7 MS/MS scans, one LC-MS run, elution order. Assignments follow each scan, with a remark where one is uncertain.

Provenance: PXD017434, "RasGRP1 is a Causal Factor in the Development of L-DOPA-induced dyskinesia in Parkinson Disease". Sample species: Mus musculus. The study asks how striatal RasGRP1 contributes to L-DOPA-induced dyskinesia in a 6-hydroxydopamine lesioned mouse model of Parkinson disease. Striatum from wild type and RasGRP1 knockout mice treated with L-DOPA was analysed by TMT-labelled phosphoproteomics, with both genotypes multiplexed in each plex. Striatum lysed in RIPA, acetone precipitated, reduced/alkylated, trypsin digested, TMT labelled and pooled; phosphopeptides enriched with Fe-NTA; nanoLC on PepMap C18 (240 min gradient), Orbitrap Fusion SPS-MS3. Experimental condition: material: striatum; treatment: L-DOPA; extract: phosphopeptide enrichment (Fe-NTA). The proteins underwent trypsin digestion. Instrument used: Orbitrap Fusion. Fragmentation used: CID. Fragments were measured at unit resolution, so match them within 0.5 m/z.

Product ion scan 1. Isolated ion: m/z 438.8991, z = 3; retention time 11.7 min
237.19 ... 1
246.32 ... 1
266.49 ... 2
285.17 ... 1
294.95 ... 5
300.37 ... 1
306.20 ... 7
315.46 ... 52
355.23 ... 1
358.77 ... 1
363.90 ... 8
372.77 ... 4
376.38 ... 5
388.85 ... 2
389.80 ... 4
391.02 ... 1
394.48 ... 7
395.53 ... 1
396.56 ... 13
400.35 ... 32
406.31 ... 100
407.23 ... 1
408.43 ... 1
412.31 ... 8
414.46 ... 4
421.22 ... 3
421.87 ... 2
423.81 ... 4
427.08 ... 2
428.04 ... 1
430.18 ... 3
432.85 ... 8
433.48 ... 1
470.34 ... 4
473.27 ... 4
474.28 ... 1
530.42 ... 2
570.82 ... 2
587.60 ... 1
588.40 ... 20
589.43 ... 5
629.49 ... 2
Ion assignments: 315.46 -> b4-H3PO4^2, 363.90 -> b5-H3PO4^2, 372.77 -> y5-H3PO4^2, 376.38 -> y1, 406.31 -> precursor-H3PO4^3, 421.22 -> b6-H3PO4^2, 470.34 -> b6^2, 588.40 -> y3, 589.43 -> y3 M+1
Candidate sequences:
#1 [+229.1629]-RSSS[+79.9663]PDK[+229.1629] (confidence 75%)
#2 something unlisted (confidence 25%)

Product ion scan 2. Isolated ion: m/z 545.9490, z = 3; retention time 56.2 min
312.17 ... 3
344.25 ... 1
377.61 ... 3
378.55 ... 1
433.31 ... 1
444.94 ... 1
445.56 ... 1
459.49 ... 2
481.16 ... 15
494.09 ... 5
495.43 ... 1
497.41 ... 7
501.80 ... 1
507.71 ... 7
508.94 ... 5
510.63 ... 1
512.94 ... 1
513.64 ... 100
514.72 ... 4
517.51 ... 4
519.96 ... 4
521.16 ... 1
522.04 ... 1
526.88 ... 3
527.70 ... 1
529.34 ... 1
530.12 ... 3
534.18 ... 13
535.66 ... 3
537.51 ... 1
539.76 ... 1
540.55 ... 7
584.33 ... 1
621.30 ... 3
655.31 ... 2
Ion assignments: 312.17 -> b4-H3PO4^2, 377.61 -> b5-H3PO4^2, 513.64 -> precursor-H3PO4^3, 534.18 -> y3, 621.30 -> y4
Candidate sequences:
#1 [+229.1629]-RPAS[+79.9663]MYSTGK[+229.1629] (confidence 85%)
#2 something unlisted (confidence 15%)

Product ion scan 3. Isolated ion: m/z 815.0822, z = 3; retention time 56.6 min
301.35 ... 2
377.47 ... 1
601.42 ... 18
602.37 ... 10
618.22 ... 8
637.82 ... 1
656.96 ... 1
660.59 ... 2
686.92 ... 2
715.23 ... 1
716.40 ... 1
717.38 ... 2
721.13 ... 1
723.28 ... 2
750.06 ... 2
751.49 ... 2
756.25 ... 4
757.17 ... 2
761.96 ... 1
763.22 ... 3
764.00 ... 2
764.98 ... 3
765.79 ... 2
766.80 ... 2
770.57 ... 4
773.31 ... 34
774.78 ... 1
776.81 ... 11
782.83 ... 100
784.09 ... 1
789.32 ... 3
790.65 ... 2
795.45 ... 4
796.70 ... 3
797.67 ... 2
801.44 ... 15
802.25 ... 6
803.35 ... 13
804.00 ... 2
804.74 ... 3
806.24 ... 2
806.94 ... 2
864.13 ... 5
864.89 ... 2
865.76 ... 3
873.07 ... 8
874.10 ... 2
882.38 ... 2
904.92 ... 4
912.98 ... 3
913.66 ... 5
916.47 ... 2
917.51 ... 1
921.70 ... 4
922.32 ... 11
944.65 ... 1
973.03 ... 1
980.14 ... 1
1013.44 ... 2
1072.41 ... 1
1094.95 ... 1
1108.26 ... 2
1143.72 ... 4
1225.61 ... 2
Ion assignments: 601.42 -> y4, 618.22 -> b4, 773.31 -> y11^2, 782.83 -> precursor-H3PO4^3, 801.44 -> b6-H3PO4, 802.25 -> b6-H3PO4 M+1, 873.07 -> b13-H3PO4^2, 912.98 -> b13-H2O^2, 916.47 -> y7, 917.51 -> y7 M+1, 922.32 -> b13^2 or y14-H3PO4^2
Candidate sequences:
#1 [+229.1629]-ATTDNS[+79.9663]PSSK[+229.1629]AEDGPAK[+229.1629] (confidence 85%)
#2 something unlisted (confidence 15%)

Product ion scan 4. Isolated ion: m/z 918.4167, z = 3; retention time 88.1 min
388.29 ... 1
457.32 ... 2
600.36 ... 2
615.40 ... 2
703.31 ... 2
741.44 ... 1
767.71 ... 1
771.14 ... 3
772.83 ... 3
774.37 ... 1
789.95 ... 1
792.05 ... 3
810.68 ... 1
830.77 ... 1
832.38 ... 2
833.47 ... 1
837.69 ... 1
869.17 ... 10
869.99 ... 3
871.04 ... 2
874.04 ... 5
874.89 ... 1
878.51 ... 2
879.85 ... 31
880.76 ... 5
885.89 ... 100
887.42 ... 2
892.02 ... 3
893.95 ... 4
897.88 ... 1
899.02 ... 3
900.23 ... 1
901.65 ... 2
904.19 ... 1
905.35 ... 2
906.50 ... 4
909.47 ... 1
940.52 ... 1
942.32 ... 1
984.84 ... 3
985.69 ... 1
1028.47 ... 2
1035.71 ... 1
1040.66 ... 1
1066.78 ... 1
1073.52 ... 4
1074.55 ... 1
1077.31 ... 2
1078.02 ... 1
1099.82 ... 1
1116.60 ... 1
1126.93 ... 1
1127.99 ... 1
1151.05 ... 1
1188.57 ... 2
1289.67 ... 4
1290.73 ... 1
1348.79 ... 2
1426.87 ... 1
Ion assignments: 600.36 -> y6, 615.40 -> b10-H3PO4^2, 771.14 -> y15^2, 792.05 -> b13-H3PO4^2, 885.89 -> precursor-H3PO4^3, 984.84 -> y19^2, 1073.52 -> y11, 1074.55 -> y11 M+1, 1289.67 -> y13, 1290.73 -> y13 M+1
Candidate sequences:
#1 [+229.1629]-S[+79.9663]ASTESGFHNHTDTAEGDVLAAAR (confidence 45%)
#2 [+229.1629]-SAS[+79.9663]TESGFHNHTDTAEGDVLAAAR (confidence 40%)
#3 [+229.1629]-SAST[+79.9663]ESGFHNHTDTAEGDVLAAAR (confidence 5%)
The peaks do not settle the modification site.

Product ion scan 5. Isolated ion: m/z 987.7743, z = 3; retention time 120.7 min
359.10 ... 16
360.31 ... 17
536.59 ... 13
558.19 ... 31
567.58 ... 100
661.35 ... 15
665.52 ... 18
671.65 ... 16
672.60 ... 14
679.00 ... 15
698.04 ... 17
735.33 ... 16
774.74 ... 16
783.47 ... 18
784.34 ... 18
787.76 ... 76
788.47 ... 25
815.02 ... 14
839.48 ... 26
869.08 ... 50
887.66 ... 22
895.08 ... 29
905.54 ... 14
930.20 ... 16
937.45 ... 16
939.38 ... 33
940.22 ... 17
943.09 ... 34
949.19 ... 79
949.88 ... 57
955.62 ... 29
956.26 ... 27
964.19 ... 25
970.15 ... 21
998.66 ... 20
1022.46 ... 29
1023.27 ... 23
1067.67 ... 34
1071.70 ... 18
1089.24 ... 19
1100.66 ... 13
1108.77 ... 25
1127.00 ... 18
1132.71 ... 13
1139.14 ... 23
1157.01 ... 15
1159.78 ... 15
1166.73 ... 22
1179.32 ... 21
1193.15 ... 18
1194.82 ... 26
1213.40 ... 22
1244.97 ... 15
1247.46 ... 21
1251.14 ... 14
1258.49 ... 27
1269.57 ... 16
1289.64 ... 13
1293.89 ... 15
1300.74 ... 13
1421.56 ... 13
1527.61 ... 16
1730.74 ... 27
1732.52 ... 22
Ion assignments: 359.10 -> y3, 558.19 -> b3, 567.58 -> y10^2, 787.76 -> b13^2, 815.02 -> y14^2, 937.45 -> y17^2, 939.38 -> y8, 940.22 -> y8 M+1, 1194.82 -> b20^2, 1730.74 -> b15-H3PO4
Candidate sequences:
#1 [+229.1629]-QAEDTISNASSQLSS[+79.9663]PPTS[+79.9663]PQSSPR (confidence 35%)
#2 [+229.1629]-QAEDTISNASSQLSSPPT[+79.9663]S[+79.9663]PQSSPR (confidence 15%)
#3 [+229.1629]-QAEDTISNASSQLSSPPTS[+79.9663]PQSS[+79.9663]PR (confidence 10%)
#4 [+229.1629]-QAEDTISNASSQLSSPPTS[+79.9663]PQS[+79.9663]SPR (confidence 10%)
#5 something unlisted (confidence 30%)
The peaks do not settle the modification site.

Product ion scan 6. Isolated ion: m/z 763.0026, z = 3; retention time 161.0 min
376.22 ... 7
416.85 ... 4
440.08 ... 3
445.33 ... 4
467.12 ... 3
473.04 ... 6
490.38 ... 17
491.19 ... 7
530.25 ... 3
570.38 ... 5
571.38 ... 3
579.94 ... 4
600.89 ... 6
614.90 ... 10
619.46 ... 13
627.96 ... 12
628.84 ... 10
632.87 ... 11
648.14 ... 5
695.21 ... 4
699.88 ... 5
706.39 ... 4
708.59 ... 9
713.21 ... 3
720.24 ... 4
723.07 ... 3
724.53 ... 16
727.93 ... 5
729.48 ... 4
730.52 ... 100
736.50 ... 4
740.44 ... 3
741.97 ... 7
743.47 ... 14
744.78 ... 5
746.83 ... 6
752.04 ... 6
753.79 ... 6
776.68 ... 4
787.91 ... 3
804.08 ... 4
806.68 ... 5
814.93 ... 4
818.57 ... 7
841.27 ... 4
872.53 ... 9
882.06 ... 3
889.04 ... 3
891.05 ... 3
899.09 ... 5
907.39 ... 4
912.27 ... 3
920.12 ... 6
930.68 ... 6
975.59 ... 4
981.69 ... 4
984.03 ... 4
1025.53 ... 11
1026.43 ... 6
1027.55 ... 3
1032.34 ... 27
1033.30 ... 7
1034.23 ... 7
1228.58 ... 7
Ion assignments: 376.22 -> y1, 490.38 -> y2, 491.19 -> y2 M+1, 530.25 -> y7^2, 614.90 -> b8^2, 619.46 -> y3, 706.39 -> y4, 708.59 -> y10^2, 730.52 -> precursor-H3PO4^3, 872.53 -> b5, 1032.34 -> b6, 1033.30 -> b6 M+1, 1228.58 -> b8
Candidate sequences:
#1 [+229.1629]-FC[+57.0215]GMFC[+57.0215]PVEGS[+79.9663]SENK[+229.1629] (confidence 90%)
#2 [+229.1629]-FC[+57.0215]GMFC[+57.0215]PVEGSS[+79.9663]ENK[+229.1629] (confidence 5%)
The peaks do not settle the modification site.

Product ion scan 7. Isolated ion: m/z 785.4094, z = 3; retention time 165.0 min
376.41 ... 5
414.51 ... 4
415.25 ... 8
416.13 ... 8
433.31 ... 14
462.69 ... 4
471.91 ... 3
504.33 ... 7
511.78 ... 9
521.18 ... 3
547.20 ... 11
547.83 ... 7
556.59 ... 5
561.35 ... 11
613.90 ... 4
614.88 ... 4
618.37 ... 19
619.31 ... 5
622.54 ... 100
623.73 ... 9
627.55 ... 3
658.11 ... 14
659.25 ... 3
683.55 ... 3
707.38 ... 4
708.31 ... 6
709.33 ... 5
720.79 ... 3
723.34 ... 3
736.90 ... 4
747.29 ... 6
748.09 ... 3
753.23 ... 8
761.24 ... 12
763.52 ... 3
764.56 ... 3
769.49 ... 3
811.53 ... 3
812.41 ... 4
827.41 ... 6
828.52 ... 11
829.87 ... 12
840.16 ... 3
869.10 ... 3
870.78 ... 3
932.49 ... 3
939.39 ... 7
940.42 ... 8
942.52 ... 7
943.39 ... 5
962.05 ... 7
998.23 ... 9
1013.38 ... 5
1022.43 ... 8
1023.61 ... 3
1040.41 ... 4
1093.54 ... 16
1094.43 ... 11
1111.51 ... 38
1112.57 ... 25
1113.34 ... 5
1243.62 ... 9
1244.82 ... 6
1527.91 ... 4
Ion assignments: 376.41 -> y1, 433.31 -> y2, 504.33 -> y3, 561.35 -> y4, 618.37 -> y5, 619.31 -> y5 M+1, 622.54 -> y11^2, 658.11 -> y12^2 or b11-H3PO4^2, 708.31 -> y13^2, 763.52 -> b13-H3PO4^2, 811.53 -> y7-NH3, 812.41 -> b13^2, 828.52 -> y7, 869.10 -> b14^2, 939.39 -> b6, 1022.43 -> b7-H2O, 1023.61 -> b7-H2O M+1, 1040.41 -> b7, 1093.54 -> b8-H2O, 1094.43 -> b8-H2O M+1, 1111.51 -> b8, 1112.57 -> b8 M+1, 1243.62 -> y11, 1244.82 -> y11 M+1
Candidate sequences:
#1 [+229.1629]-SQS[+79.9663]VDITAPGFNPLGGAGK[+229.1629] (confidence 80%)
#2 [+229.1629]-S[+79.9663]QSVDITAPGFNPLGGAGK[+229.1629] (confidence 20%)
The peaks do not settle the modification site.